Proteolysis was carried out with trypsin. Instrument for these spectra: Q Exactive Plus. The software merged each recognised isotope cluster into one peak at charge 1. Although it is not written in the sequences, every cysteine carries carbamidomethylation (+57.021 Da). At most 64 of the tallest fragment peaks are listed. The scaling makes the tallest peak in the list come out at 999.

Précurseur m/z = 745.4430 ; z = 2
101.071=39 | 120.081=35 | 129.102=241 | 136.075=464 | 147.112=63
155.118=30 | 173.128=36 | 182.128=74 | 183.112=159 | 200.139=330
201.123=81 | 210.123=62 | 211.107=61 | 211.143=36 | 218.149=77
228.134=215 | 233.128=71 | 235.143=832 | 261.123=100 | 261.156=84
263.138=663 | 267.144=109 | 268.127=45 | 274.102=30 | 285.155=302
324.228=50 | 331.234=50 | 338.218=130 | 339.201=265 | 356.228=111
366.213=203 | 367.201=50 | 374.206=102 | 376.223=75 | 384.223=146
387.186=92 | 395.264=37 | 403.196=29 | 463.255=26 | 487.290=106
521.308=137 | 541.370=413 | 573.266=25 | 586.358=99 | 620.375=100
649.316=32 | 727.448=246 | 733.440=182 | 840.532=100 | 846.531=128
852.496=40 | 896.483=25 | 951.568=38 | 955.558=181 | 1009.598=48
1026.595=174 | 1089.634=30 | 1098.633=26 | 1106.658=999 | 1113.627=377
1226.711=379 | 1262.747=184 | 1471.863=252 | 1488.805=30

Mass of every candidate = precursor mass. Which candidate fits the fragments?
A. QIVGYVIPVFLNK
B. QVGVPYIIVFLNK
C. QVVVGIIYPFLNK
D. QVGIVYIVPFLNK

Best fit: B
Series b and y, matched ions: 4 for A, 10 for B, 5 for C and 6 for D.

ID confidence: near certain
Peak annotations:
| m/z | ion |
|---|---|
| 1106.66 | y9 |
| 136.08 | imm(Y) |
| 200.14 | a2 |
| 285.16 | b3 |
| 129.10 | y1-H2O |
| 228.13 | b2 |
| 366.21 | b4-H2O |
| 1262.75 | y11 |
| 384.22 | b4 |
| 521.31 | y4 |
| 356.23 | y3-H2O |
| 267.14 | b3-H2O |
| 487.29 | internal PYII |
| 374.21 | internal PYI |
| 620.38 | y5 |
| 586.36 | internal PYIIV |
| 261.16 | y2 |
| 147.11 | y1 |
| 210.12 | b2-H2O |
| 211.11 | b2-NH3 |
| 1009.60 | y8 |
| 268.13 | b3-NH3 |
| 852.50 | b8-H2O |
| 101.07 | a1 |
| 951.57 | b9-H2O |
| 120.08 | imm(F) |
| 1089.63 | y9-NH3 |
| 1098.63 | b10-H2O |